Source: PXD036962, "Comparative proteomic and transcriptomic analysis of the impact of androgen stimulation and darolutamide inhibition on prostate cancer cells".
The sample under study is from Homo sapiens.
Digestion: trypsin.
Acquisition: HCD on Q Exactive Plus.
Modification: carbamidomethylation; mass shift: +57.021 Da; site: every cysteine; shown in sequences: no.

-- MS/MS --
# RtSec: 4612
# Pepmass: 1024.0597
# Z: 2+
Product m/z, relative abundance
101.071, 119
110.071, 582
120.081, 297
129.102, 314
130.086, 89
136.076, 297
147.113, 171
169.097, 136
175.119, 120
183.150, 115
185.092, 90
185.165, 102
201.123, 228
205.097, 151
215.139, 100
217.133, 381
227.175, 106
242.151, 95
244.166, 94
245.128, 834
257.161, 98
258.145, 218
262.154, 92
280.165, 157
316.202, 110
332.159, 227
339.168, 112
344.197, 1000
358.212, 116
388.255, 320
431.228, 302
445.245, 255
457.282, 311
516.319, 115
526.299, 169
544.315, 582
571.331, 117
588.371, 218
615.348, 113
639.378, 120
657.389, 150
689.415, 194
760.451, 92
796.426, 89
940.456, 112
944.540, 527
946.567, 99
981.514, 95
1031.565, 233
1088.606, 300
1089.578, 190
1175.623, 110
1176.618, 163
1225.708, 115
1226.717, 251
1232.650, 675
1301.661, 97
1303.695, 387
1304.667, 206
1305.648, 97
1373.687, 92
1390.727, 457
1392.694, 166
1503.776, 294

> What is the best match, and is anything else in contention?
1. LSPFVLSAGSGSPSATSILQK (99%)

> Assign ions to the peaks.
* 147.113 = y(1)
* 388.255 = y(3)
* 588.371 = y(5)
* 689.415 = y(6)
* 760.451 = y(7)
* 944.540 = y(9)
* 1031.565 = y(10)
* 1088.606 = y(11)
* 1175.623 = y(12)
* 1232.650 = y(13)
* 1303.695 = y(14)
* 1390.727 = y(15)
* 1503.776 = y(16)
* 201.123 = b(2)
* 445.245 = b(4)
* 544.315 = b(5)
* 657.389 = b(6)
* 129.102 = y(1)-H2O
* 130.086 = y(1)-NH3
* 257.161 = y(2)-H2O
* 258.145 = y(2)-NH3
* 1373.687 = y(15)-NH3
* 280.165 = b(3)-H2O
* 526.299 = b(5)-H2O
* 639.378 = b(6)-H2O
* 516.319 = a(5)
* 185.092 = int(SP)
* 217.133 = int(PF-CO)
* 227.175 = int(IL)
* 242.151 = int(LQ)
* 245.128 = int(PF)
* 332.159 = int(SPF)
* 344.197 = int(PFV)
* 431.228 = int(SPFV)
* 457.282 = int(PFVL)
* 615.348 = int(PFVLSA)
* 101.071 = immonium Q
* 120.081 = immonium F

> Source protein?
Synergin gamma (SYNRG, Q9UMZ2), residues 908 to 928.